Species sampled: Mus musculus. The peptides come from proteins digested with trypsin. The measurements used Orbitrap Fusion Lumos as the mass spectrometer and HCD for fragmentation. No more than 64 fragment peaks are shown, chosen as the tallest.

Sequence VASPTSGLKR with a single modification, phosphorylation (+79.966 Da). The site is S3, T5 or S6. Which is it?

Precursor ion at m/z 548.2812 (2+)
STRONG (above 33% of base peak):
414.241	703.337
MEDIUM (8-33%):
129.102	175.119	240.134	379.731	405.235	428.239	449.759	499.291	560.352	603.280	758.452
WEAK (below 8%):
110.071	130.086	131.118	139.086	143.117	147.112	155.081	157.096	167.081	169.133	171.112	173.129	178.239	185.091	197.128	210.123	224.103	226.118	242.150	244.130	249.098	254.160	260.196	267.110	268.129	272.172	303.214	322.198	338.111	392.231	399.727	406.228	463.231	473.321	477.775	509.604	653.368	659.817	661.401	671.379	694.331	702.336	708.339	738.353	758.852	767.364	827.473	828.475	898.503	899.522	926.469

Ion(s) y7++ at 379.731, y6+ at 661.401 and y7+ at 758.452: match for S3, no match for T5. Ion evidence (y7++ at 379.731, y5+ at 560.352 and y7+ at 758.452) fits S3, not S6. Site assignment: S3 (VAS[Phospho]PTSGLKR).

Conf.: 0.99
Annotation:
a2+: 143.117
b2+: 171.112
y1+: 175.119
b3-H3PO4+: 240.134
y2+: 303.214
y6-H2O++: 322.198
b3+: 338.111
y7++: 379.731
y8-H3PO4++: 414.241
y9-H3PO4++: 449.759
y8++: 463.231
y4+: 473.321
parent-H3PO4++: 499.291
y5+: 560.352
y6+: 661.401
y7+: 758.452
y8-H3PO4+: 827.473
y8-H3PO4+ 13C: 828.475
y9-H3PO4+: 898.503